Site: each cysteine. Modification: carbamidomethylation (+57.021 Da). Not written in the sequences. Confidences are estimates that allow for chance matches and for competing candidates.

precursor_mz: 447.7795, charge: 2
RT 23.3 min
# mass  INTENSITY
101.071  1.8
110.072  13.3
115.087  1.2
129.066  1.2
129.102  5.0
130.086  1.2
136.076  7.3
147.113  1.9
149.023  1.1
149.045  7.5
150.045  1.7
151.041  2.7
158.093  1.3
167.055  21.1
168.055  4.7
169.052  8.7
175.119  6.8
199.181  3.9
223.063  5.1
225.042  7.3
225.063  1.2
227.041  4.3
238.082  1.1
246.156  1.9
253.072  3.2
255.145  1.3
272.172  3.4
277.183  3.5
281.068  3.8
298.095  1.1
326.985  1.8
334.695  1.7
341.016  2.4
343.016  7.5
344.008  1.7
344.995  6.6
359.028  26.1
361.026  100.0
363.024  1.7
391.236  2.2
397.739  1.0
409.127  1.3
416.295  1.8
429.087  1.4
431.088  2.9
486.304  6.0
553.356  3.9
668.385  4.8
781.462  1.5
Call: LLDHLKR
Conf.: highly likely
Modified residues: none | Calculated monoisotopic mass: 893.5447 Da | Precursor mass error: -0.3 ppm | Neutral mass: 893.544 Da | Residues whose order the peaks leave open: L5-K6
Peak assignments:
imm H: 110.072
y1-NH3: 158.093
y1: 175.119
a2: 199.181
y4++: 277.183
y5++: 334.695
y6++: 391.236
y3: 416.295
y4: 553.356
y5: 668.385
y6: 781.462

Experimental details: Proteins were cut into peptides with trypsin. The mass spectrometer used was Q Exactive HF, with HCD as the fragmentation method.